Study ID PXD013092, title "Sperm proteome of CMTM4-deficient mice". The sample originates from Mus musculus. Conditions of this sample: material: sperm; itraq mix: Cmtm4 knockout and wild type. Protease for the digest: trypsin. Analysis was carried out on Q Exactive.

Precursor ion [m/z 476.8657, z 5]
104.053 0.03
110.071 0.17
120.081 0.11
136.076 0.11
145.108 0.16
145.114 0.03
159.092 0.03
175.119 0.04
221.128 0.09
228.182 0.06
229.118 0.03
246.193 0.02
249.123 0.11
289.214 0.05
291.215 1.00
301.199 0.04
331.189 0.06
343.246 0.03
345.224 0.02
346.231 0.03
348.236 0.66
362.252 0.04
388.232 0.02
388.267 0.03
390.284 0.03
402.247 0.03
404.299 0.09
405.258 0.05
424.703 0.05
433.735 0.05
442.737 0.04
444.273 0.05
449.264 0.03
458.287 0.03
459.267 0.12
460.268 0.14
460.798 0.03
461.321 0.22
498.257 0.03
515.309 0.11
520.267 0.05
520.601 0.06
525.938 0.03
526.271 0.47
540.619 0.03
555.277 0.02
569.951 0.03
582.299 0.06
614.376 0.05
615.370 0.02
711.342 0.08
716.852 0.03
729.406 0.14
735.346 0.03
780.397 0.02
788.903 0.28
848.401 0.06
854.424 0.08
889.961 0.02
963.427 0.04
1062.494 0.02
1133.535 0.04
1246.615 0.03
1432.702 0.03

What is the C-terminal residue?
K = lysine.

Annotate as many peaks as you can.
* 291.215 = y1
* 348.236 = y2
* 461.321 = y3
* 331.189 = b1
* 444.273 = b2
* 515.309 = b3
* 614.376 = b4
* 729.406 = b5
* 433.735 = b6++
* 498.257 = b7++
* 555.277 = b8++
* 788.903 = b12++
* 526.271 = b12+++
* 854.424 = b13++
* 569.951 = b13+++
* 780.397 = b12-NH3++
* 104.053 = Imm-M
* 110.071 = Imm-H
* 159.092 = Imm-W
* 145.108 = cleaved tag

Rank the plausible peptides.
[iTRAQ4plex]-WLAVDHENVRPDMVLLGK[iTRAQ4plex]
Confidence: 0.99

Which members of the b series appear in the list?
b1, b2, b3, b4, b5, b6, b7, b8, b12 and b13.